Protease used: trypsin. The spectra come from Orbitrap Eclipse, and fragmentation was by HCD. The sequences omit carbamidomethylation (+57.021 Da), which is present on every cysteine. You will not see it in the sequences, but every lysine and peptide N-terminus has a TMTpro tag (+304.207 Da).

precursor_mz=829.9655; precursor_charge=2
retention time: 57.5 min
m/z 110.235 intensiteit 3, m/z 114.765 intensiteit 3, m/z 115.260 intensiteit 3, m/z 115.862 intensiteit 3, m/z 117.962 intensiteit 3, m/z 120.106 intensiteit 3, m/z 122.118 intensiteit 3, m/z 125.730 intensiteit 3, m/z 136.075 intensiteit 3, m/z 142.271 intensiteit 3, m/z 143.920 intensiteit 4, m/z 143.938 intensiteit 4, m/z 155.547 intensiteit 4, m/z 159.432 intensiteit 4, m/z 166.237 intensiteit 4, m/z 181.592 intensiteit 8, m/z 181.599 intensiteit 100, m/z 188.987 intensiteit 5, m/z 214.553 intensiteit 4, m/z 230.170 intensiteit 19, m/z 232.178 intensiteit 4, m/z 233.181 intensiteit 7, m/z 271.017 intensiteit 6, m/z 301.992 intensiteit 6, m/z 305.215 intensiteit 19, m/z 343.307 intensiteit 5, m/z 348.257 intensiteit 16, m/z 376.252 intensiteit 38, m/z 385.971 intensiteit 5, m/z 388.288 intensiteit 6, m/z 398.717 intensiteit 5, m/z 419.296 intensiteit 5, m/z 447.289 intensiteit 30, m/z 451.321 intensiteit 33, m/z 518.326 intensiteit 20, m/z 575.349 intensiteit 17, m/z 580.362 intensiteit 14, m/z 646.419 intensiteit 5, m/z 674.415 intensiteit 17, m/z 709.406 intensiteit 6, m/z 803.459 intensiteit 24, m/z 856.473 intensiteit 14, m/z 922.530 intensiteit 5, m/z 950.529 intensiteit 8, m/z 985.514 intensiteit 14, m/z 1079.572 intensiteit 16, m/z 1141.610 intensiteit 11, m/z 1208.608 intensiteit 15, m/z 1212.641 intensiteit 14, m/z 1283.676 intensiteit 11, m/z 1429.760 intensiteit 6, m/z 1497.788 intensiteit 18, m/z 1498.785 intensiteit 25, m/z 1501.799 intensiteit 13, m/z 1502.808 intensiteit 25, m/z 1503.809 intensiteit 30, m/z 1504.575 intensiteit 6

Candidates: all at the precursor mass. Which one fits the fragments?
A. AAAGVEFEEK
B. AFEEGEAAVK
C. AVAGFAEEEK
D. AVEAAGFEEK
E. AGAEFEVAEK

A, namely AAAGVEFEEK. Series b and y, matched ions: 17 for A, 4 for B, 8 for C, 10 for D and 6 for E.

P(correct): 99%
Ions assigned: 451.321 [y1], 580.362 [y2], 709.406 [y3], 856.473 [y4], 985.514 [y5], 1141.610 [y7], 1212.641 [y8], 1283.676 [y9], 376.252 [b1], 447.289 [b2], 518.326 [b3], 575.349 [b4], 674.415 [b5], 803.459 [b6], 950.529 [b7], 1079.572 [b8], 1208.608 [b9], 348.257 [a1], 419.296 [a2], 646.419 [a5], 922.530 [a7], 305.215 [cleaved tag]